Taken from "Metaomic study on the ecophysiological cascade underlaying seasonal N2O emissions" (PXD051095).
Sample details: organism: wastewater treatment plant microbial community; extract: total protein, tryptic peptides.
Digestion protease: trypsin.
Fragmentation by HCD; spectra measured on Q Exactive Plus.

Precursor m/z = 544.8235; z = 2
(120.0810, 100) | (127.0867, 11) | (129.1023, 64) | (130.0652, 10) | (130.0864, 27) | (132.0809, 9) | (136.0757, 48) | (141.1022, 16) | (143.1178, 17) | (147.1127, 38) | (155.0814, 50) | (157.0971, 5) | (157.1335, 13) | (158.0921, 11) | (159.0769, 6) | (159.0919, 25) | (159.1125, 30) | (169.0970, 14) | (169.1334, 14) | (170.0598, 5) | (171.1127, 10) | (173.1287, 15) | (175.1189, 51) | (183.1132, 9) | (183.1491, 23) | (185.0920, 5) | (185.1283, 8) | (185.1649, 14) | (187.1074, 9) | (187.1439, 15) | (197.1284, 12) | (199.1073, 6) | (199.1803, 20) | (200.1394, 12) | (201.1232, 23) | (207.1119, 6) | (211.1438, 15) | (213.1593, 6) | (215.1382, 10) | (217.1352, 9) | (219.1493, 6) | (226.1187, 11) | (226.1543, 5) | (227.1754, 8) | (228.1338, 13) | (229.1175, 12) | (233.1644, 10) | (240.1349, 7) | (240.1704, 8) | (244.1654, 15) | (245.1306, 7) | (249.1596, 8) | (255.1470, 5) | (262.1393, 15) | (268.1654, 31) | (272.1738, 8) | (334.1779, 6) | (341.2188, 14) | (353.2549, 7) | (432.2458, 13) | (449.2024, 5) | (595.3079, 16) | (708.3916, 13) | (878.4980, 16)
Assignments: 147.1127 (y1), 262.1393 (y2), 432.2458 (y4), 595.3079 (y5), 708.3916 (y6), 878.4980 (y8), 211.1438 (b2), 268.1654 (b3), 129.1023 (y1-H2O), 130.0864 (y1-NH3), 183.1491 (a2), 240.1704 (a3), 334.1779 (int LYG), 449.2024 (int YGLD), 136.0757 (Y immonium)
Top hit: IPGILYGLDK
Assignment confidence: high, 99%
Other possibilities: none
Monoisotopic mass: 1087.6277 Da | Backbone bonds with an ion: 7 of 9 | Precursor neutral mass: 1087.632 Da